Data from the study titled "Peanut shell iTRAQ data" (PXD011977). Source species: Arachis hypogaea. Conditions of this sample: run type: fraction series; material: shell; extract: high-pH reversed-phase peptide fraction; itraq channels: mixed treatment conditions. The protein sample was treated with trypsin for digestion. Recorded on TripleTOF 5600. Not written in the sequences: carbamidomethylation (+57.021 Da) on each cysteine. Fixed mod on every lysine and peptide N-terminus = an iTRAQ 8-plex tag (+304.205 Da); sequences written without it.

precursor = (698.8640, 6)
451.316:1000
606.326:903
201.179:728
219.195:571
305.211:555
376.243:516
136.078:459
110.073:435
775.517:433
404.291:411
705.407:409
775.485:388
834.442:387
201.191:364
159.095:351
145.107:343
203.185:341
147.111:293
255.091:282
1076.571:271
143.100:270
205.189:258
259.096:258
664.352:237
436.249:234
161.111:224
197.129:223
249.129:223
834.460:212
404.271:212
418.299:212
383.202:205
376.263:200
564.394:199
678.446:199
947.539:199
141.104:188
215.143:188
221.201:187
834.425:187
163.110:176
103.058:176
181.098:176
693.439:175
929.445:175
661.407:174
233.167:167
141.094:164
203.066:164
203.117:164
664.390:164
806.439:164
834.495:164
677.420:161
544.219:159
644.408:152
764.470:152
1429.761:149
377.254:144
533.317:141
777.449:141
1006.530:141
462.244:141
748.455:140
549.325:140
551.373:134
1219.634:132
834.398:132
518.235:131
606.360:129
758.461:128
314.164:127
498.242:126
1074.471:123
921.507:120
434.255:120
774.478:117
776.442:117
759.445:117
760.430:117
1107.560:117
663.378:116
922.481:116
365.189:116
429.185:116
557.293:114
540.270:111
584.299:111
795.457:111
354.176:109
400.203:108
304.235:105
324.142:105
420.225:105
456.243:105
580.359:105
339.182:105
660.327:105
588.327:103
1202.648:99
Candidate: VSDVELEFLTGSDKIDDESAMSLWHPNLK
Est. probability: 90%
Mods: only the fixed ones
Molecular formula: C165[13C]21H295N44[15N]3O59S
Calculated mass: 4187.1865 Da
Explained intensity: 27%
Bonds covered: 12 of 28
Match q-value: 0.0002
From protein: fructokinase (Ahy_A08g039047, A0A445BV50)
Protein positions: 205-233
Organism: Arachis hypogaea
Observed mass: 4187.140 Da
Fragment matches: imm H = 110.073, intact tag = 305.211, b(1) = 404.271, y(1) = 451.316, y(2) = 564.394, b(3)-H2O = 588.327, b(3) = 606.326, y(7)²⁺ = 606.360, y(3)-NH3 = 661.407, y(3) = 678.446, b(4) = 705.407, y(4)-NH3 = 758.461, y(4) = 775.485, b(5) = 834.442, b(6) = 947.539, b(7) = 1076.571, y(9) = 1429.761